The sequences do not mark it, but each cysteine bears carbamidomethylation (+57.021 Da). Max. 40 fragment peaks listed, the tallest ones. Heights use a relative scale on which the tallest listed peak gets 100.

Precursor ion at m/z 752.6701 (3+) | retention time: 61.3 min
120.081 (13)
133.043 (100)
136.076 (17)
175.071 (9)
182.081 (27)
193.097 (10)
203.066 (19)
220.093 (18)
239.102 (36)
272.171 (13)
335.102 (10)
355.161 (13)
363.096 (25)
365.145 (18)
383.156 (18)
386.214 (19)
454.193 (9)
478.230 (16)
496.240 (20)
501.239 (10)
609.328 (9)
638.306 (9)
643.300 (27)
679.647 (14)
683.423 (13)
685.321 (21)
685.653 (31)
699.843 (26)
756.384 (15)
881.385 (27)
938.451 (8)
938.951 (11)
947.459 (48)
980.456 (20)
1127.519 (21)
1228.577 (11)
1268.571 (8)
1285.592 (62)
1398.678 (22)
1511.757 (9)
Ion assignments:
immonium C(cam) 133.043
y11 1285.592
y17^2+ 947.459
y18^3+ isotope 685.653
y7 881.385
y11^2+ 643.300
y12^2+ 699.843
b3 363.096
y12 1398.678
y18^3+ 685.321
y9 1127.519
int. PD[Dehydrated]STL 496.240
y8 980.456
y3 386.214
b2 203.066
int. PD[Dehydrated]ST 383.156
y13^2+ 756.384
immonium F 120.081
y2 272.171
y17-17^2+ 938.951
y10 1228.577
a3 335.102
y4 501.239
int. PD[Dehydrated]STLL 609.328
a2 175.071
y5 638.306
y13 1511.757
y17-18^2+ 938.451
y11-17 1268.571
Possible peptides:
- SDCPD[Dehydrated]STLLGTFVENHDNPR [speculative, 30%]
- SDCPDS[Dehydrated]TLLGTFVENHDNPR [speculative, 30%]
- SDCPDST[Dehydrated]LLGTFVENHDNPR [speculative, 25%]
Too few site-determining ions to place the modification firmly.

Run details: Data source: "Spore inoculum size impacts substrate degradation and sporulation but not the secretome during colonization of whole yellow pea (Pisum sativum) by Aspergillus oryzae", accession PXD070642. The study covers Lathyrus oleraceus and Aspergillus oryzae RIB40. Recorded for this sample: material: aqueous extract of colonized pea; time: 7 days; medium: whole yellow pea (solid-state fermentation). Protein digestion was performed with trypsin. Acquisition instrument: Orbitrap Exploris 480.